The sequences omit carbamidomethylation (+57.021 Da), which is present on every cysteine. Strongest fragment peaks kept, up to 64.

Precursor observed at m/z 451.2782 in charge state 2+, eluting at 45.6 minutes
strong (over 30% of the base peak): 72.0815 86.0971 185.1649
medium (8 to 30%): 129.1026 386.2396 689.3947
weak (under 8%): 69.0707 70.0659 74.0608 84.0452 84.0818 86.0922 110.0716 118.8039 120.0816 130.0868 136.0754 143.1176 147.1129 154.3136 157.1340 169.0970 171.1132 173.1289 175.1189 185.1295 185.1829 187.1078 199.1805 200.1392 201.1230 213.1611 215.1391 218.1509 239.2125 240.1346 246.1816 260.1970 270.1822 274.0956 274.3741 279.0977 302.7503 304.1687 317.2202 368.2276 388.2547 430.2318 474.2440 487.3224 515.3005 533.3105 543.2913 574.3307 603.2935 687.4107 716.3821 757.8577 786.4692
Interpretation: VIGVFPAAK (0.99)
Elemental formula: C44H72N10O10
Calculated mass: 900.5433 Da
Matched intensity: 77%
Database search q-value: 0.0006
Observed mass: 900.542 Da
Order taken from the database: V1-I2, P6-A7
Ions assigned:
y1 147.1129
y2 218.1509
y4 386.2396
y5 533.3105
y7 689.3947
b2 213.1611
b3 270.1822
y1-H2O 129.1026
y1-NH3 130.0868
y2-H2O 200.1392
y2-NH3 201.1230
y4-H2O 368.2276
a2 185.1649
int(IG-CO) 143.1176
int(PA) 169.0970
int(IG) 171.1132
int(PAA) 240.1346
int(GVF) 304.1687
imm(P) 70.0659
imm(V) 72.0815
imm(K-NH3) 84.0818
imm(L/I) 86.0971
imm(F) 120.0816

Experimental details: The analysed material came from Drosophila melanogaster. Sample details: material: flight muscle. Digested with trypsin. MS/MS on Q Exactive HF, fragmentation by HCD.